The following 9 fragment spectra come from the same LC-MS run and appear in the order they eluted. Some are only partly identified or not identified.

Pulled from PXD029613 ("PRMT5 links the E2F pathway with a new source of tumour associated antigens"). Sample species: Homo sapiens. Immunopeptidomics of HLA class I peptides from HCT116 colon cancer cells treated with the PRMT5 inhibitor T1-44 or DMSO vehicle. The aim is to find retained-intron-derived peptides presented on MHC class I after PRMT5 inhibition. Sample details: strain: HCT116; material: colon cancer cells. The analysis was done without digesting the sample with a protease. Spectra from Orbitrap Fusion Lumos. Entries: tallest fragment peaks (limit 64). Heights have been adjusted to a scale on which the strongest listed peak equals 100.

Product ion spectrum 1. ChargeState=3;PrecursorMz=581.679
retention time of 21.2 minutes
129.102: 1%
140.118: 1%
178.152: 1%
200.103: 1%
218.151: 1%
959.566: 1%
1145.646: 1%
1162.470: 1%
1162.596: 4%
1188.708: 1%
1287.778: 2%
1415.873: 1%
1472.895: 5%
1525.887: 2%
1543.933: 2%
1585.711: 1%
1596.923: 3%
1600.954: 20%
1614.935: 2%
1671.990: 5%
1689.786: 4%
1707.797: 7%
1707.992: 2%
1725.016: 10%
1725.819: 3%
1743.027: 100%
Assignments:
ion	m/z
y1-H2O	129.10
b3	200.10
y2	218.15
y9	959.57
y11	1188.71
y12	1287.78
y13	1415.87
y14	1472.90
b16	1525.89
y15	1543.93
b17	1596.92
y16	1600.95
y17	1671.99
prec	1743.03
Interpretation: AAGAGKVTKSAQKAQKAK [99%]
Calculated mass: 1742.0163 Da | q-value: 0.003 | Measured neutral mass: 1742.015 Da | Order taken from the database: T8-K9, S10-K16

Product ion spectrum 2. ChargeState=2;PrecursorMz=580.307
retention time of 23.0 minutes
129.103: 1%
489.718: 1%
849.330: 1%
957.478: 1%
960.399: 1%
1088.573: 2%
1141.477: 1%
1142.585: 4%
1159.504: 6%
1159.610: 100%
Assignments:
ion	m/z
b7	957.48
prec	1159.61
Interpretation: REKEREEIA [60%]; or AQVRNSATEAL [5%]
Another sequence also explains some of the peaks.
Measured neutral mass: 1158.599 Da

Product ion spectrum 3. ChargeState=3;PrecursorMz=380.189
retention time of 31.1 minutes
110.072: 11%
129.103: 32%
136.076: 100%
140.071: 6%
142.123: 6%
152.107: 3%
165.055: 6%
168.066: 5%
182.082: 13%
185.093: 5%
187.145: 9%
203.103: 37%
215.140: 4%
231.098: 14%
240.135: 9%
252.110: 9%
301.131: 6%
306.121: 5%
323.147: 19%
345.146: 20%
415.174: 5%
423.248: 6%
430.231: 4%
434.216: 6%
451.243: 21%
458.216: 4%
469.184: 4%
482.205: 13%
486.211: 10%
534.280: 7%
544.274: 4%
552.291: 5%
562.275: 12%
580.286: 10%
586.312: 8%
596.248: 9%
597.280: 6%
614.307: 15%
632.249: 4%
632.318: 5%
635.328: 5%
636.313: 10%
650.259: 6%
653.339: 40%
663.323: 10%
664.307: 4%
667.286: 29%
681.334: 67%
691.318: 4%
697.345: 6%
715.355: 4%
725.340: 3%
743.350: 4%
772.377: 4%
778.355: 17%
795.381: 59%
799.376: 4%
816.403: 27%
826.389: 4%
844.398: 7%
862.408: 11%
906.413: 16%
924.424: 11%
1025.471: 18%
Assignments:
ion	m/z
H immonium	110.07
Y immonium	136.08
y1	182.08
a2	187.15
b2	215.14
internal ANH	323.15
y2	345.15
internal NHY	415.17
internal TEKA	430.23
internal KANH	451.24
y3	482.21
internal ANHY	486.21
y4	596.25
y5-NH3	650.26
y5	667.29
y6-NH3	778.36
y6	795.38
y7-H2O	906.41
y7	924.42
y8	1025.47
Interpretation: LTEKANHYY [99%]
Calculated mass: 1137.5455 Da | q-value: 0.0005 | Protein match: Integrator complex subunit 11 (INTS11, Q5TA45) | Measured neutral mass: 1137.545 Da | Order taken from the database: none

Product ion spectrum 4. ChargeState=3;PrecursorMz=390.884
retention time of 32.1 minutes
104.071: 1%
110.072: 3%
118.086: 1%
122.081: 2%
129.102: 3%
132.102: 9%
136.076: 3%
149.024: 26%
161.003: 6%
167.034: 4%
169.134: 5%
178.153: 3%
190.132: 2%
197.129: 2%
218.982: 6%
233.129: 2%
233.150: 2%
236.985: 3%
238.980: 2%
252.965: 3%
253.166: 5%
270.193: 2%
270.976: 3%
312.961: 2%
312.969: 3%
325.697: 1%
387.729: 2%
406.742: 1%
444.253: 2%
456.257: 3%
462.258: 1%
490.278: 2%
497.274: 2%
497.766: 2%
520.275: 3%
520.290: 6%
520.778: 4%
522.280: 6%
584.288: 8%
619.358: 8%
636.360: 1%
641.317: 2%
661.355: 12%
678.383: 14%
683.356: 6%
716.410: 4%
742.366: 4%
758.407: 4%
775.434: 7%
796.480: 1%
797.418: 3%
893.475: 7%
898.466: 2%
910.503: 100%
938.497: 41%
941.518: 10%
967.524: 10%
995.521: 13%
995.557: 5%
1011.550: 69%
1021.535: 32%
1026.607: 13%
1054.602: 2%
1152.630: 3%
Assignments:
ion	m/z
H immonium	110.07
y1	132.10
Y immonium	136.08
y2	233.15
b2-NH3	253.17
b2	270.19
b8 2+	520.28
b4	522.28
b5-NH3	661.36
b5	678.38
b6-NH3	758.41
b6	775.43
a7	910.50
b7	938.50
b8-H2O	1021.54
Interpretation: LRHDRPYTL [99%]
Calculated mass: 1169.6305 Da | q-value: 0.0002 | Protein match: Peptidylprolyl isomerase domain and WD repeat-containing protein 1 (PPWD1, Q96BP3) | Measured neutral mass: 1169.630 Da | Order taken from the database: L1-R2, H3-D4

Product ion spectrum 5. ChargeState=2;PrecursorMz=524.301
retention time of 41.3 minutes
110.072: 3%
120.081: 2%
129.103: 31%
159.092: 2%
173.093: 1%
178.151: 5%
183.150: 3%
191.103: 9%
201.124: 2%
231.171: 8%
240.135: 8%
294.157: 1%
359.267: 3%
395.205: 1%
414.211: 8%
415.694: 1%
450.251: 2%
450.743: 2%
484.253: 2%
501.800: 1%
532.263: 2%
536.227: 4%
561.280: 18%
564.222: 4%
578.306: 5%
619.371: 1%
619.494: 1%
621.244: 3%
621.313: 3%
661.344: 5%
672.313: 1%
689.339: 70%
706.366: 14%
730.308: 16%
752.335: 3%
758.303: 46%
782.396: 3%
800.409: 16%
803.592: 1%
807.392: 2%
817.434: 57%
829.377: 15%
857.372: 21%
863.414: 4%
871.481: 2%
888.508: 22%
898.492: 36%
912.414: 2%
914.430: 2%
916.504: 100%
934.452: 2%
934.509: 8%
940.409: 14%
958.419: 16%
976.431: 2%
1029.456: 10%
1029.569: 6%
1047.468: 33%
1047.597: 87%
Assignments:
ion	m/z
F immonium	120.08
y2	231.17
y3	359.27
b4	414.21
b5	561.28
a6	661.34
b6-NH3	672.31
b6	689.34
b7-NH3	800.41
b7	817.43
a8	888.51
b8-H2O	898.49
b8	916.50
prec	1047.60
Interpretation: ARADFQKVL [98%]
Calculated mass: 1046.5873 Da | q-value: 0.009 | Protein match: Peptidyl-prolyl cis-trans isomerase FKBP4 (FKBP4, Q02790) | Measured neutral mass: 1046.587 Da | Order taken from the database: A1-D4

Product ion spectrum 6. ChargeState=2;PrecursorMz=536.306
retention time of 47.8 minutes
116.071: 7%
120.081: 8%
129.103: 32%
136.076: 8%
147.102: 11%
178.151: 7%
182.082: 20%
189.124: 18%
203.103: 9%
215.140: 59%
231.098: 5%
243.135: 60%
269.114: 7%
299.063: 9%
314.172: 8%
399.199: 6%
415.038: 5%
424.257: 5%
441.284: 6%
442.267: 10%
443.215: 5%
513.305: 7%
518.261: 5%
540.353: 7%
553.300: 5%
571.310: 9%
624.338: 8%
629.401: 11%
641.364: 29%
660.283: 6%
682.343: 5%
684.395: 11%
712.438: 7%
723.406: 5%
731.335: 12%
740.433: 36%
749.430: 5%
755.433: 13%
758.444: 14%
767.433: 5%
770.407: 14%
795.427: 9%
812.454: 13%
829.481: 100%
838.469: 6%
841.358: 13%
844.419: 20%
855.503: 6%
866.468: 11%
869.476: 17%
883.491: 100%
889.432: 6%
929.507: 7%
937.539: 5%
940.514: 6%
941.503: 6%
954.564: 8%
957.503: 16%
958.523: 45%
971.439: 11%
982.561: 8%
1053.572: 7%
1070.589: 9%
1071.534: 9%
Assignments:
ion	m/z
y2	189.12
a2	215.14
b2	243.14
b3	314.17
internal KIAQ	441.28
internal AEKI	442.27
b4	443.22
b5-H2O	553.30
b5	571.31
y6	629.40
b6	684.40
y7-H2O	740.43
b7	755.43
y7	758.44
y8-NH3	812.45
y8	829.48
b8-NH3	866.47
b8	883.49
y9-H2O	940.51
y9-NH3	941.50
a9	954.56
y9	958.52
b9	982.56
Interpretation: IEAEKIAQVA [99%]
Calculated mass: 1070.5972 Da | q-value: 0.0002 | Protein match: Erlin-1 (ERLIN1, O75477) | Measured neutral mass: 1070.597 Da | Order taken from the database: none

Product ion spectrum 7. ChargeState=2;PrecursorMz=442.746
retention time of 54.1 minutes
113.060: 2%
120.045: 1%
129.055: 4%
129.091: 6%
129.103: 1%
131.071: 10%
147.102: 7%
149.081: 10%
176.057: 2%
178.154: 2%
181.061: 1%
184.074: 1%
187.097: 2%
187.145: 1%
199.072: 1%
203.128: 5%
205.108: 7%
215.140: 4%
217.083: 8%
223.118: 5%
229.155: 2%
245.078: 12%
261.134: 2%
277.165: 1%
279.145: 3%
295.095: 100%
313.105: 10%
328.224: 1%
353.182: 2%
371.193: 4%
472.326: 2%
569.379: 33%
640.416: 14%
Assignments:
ion	m/z
a2	217.08
b2	245.08
y4	472.33
y5	569.38
y6	640.42
Interpretation: DEAPLRAL [90%]
Calculated mass: 883.4763 Da | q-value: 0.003 | Protein match: Insulin-like growth factor-binding protein 6 (IGFBP6, P24592) | Measured neutral mass: 883.477 Da | Order taken from the database: D1-E2, L5-L8

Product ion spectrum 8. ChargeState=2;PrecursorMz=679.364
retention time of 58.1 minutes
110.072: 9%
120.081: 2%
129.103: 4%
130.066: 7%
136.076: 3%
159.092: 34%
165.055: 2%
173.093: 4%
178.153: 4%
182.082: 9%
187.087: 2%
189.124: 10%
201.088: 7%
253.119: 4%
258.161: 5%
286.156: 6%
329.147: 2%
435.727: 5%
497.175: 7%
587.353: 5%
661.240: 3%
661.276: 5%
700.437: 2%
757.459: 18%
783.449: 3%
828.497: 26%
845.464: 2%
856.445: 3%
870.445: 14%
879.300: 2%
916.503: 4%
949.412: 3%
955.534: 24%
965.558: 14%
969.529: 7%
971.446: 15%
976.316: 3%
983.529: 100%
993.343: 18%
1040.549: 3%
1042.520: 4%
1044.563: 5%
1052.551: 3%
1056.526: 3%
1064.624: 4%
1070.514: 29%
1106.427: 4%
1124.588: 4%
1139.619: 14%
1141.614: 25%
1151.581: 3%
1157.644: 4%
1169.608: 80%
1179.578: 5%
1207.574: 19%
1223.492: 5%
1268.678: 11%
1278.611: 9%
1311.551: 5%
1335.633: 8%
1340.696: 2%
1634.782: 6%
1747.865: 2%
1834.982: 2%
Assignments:
ion	m/z
W immonium	159.09
a2	173.09
y2	189.12
b2	201.09
internal WV-CO	258.16
internal WV	286.16
b8 2+	435.73
y7	845.46
b8	870.45
y8	916.50
a9	955.53
b9	983.53
y9	1044.56
a10	1141.61
y10	1157.64
b10	1169.61
b11	1268.68
Interpretation: AELQARSNIWVA [99%]
Calculated mass: 1356.7150 Da | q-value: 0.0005 | Protein match: Apoptosis-inducing factor 1, mitochondrial (AIFM1, O95831) | Measured neutral mass: 1356.713 Da | Order taken from the database: A1-E2, R6-N8

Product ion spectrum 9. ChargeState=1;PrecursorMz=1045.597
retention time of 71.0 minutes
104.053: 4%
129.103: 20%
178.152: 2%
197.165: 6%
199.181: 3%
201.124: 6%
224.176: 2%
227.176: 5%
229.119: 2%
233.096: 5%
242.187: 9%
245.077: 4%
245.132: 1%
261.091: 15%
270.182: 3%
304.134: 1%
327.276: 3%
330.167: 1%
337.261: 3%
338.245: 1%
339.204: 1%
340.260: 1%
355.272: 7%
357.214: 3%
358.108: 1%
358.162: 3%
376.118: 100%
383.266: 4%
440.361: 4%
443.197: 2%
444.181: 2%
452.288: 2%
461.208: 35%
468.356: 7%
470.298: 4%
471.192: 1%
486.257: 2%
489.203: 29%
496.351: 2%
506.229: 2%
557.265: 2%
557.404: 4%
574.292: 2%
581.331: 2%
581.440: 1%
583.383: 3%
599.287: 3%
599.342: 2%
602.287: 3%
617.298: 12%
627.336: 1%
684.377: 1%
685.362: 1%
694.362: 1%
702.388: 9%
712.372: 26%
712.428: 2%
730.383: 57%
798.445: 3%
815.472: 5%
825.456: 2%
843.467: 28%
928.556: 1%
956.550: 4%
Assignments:
ion	m/z
M immonium	104.05
internal IL-CO	199.18
internal DI-CO	201.12
internal IL	227.18
internal DI	229.12
a2	233.10
internal IK	242.19
internal ED	245.08
b2	261.09
internal ILI	340.26
internal IKI	355.27
internal DIK	357.21
internal EDI	358.16
b3	376.12
a4	461.21
internal IKIL	468.36
internal DIKI	470.30
b4-H2O	471.19
internal EDIK	486.26
b4	489.20
y5	557.40
b5-H2O	599.29
b5	617.30
a6	702.39
b6-H2O	712.37
b6	730.38
a7	815.47
b7-H2O	825.46
b7	843.47
a8	928.56
b8	956.55
Interpretation: MEDIKILIA [99%]
Calculated mass: 1044.5889 Da | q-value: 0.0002 | Protein match: Hypoxia-inducible factor 1-alpha (HIF1A, Q16665) | Measured neutral mass: 1044.590 Da | Order taken from the database: M1-E2